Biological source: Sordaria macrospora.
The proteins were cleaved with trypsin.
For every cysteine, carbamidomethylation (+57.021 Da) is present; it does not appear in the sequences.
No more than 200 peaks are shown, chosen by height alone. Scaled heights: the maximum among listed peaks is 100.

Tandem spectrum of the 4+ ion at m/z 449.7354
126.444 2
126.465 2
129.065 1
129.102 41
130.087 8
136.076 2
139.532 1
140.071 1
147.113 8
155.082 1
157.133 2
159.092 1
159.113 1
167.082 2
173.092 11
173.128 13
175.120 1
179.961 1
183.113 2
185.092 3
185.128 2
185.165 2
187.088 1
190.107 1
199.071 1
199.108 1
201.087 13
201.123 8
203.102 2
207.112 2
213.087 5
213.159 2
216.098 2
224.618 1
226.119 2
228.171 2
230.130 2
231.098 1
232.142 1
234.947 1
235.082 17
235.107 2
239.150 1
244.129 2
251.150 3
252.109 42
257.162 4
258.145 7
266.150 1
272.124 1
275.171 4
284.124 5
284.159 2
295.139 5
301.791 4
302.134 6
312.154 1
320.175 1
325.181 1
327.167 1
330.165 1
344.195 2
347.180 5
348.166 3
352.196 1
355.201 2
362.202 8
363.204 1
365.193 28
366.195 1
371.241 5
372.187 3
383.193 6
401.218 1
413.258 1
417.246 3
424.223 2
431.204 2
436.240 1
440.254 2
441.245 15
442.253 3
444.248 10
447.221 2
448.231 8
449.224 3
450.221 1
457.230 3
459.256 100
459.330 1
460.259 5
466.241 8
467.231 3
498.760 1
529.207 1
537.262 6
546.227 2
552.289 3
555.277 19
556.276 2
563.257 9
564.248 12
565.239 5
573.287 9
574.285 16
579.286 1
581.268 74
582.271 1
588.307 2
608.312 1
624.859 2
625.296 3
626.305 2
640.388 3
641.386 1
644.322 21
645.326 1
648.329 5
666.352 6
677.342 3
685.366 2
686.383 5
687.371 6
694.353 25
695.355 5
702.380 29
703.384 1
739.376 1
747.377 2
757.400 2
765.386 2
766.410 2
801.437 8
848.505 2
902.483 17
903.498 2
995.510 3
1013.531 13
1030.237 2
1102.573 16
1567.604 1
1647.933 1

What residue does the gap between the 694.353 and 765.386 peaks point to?
Taking the difference yields 71.033, in agreement with alanine (A), residue mass 71.037.

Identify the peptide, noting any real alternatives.
NHLTDLAETVKDPSQK
Confidence in the match: 0.99

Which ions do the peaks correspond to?
m/z 129.102: y(1)-H2O
m/z 130.087: y(1)-NH3
m/z 147.113: y(1)
m/z 157.133: int LA-CO
m/z 167.082: int PS-H2O
m/z 173.092: y(3)-NH3++
m/z 173.128: int TV-CO
m/z 183.113: int TV-H2O
m/z 185.092: int PS
m/z 185.128: int LA
m/z 201.087: int AE
m/z 201.123: int TV
m/z 203.102: int ET-CO
m/z 213.087: int DP
m/z 216.098: int SQ
m/z 224.618: b(4)-H2O++
m/z 228.171: int VK
m/z 230.130: y(4)++
m/z 231.098: int ET
m/z 235.082: b(2)-NH3
m/z 244.129: int KD
m/z 251.150: int HL
m/z 252.109: b(2)
m/z 257.162: y(2)-H2O
m/z 258.145: y(2)-NH3
m/z 275.171: y(2)
m/z 284.124: int AET-H2O
m/z 302.134: int AET
m/z 312.154: int LTD-H2O
m/z 330.165: int LTD
m/z 344.195: y(3)-H2O
m/z 347.180: b(3)-H2O
m/z 348.166: b(3)-NH3
m/z 352.196: int HLT
m/z 362.202: y(3)
m/z 363.204: y(3) isotope
m/z 365.193: b(3)
m/z 366.195: b(3) isotope
m/z 383.193: b(7)++
m/z 440.254: int VKDP
m/z 441.245: y(4)-H2O
m/z 442.253: y(4)-H2O isotope
m/z 444.248: int TVKD
m/z 459.256: y(4)
m/z 460.259: y(4) isotope
m/z 466.241: b(4)
m/z 563.257: b(5)-H2O
m/z 564.248: b(5)-NH3
m/z 574.285: y(5)
m/z 581.268: b(5)
m/z 582.271: b(5) isotope
m/z 666.352: a(6)
m/z 694.353: b(6)
m/z 695.355: b(6) isotope
m/z 702.380: y(6)
m/z 703.384: y(6) isotope
m/z 747.377: b(7)-H2O
m/z 765.386: b(7)
m/z 801.437: y(7)
m/z 902.483: y(8)
m/z 1013.531: y(9)-H2O
m/z 1102.573: y(10)

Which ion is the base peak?
At m/z 459.256 the ion is y(4), which denotes the last 4 residues (PSQK), charge 1+.